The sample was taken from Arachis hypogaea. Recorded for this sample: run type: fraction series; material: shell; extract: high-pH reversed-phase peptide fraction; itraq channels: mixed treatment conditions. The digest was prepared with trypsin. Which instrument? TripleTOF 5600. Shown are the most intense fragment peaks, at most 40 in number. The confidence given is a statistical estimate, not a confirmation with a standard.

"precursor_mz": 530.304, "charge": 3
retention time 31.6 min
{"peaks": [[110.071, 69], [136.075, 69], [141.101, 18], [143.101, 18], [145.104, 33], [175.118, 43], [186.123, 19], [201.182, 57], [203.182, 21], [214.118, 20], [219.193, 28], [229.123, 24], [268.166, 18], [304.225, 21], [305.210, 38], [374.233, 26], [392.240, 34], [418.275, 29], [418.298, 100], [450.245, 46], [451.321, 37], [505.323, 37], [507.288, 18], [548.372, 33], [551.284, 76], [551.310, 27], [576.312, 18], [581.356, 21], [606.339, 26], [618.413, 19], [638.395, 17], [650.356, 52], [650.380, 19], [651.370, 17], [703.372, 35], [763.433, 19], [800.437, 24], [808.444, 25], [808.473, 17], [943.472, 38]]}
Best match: (itraq8)-LYGSTLVTGFAR
Assignment confidence: 99%
Modified residues: an iTRAQ 8-plex tag on the N-terminus
Formula: C66[13C]7H117N18[15N]O20
Monoisotopic mass: 1587.8927 Da
Intensity explained: 37%
Cleavages seen: 7 of 11
From protein: methylcrotonoyl-CoA carboxylase (Ahy_B10g103347, A0A444X3K9)
Protein positions: 356-367
Organism: Arachis hypogaea
Ion assignments: 136.075 imm(Y), 175.118 y1, 305.210 intact tag, 418.298 b1, 450.245 y4, 551.284 y5, 581.356 b2, 650.356 y6, 763.433 y7, 808.444 b5-H2O